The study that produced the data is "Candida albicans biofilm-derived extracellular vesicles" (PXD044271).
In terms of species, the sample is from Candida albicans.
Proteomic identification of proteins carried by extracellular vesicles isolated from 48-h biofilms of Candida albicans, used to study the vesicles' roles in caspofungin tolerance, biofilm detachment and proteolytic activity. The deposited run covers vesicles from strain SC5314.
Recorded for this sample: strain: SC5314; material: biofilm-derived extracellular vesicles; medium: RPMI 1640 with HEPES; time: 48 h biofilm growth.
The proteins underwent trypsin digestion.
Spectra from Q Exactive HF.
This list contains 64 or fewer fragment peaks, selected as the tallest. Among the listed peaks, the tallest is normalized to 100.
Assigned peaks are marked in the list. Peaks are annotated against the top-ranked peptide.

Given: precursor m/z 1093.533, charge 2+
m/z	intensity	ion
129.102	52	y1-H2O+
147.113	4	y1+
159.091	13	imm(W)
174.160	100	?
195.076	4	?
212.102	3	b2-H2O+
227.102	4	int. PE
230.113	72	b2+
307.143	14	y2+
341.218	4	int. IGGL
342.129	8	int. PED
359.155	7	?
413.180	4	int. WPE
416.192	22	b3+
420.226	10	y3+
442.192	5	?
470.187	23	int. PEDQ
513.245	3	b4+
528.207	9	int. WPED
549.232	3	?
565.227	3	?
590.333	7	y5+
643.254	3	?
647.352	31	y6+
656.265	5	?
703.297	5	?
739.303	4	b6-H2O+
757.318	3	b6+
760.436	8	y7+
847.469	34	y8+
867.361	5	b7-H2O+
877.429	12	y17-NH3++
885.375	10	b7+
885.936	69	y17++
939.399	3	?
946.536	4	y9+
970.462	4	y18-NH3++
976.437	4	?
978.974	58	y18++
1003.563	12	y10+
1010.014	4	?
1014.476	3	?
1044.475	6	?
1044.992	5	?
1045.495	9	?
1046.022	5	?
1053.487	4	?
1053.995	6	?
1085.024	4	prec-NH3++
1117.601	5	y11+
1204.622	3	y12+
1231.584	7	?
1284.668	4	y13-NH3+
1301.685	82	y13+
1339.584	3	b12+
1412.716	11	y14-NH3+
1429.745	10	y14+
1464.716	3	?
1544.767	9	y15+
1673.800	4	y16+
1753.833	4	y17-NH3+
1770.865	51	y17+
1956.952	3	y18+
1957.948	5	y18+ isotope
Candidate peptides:
1. TQWPEDQPSNGVSIGGLLC[Carbamidomethyl]K [99%]
Calculated mass: 2185.0474 Da
Explained intensity: 78%
Bonds covered: 17 of 19
Protein match: Secreted beta-glucosidase SUN41 (SUN41, Q59NP5)
Stretches of unproven order: T1-Q2, G16-L17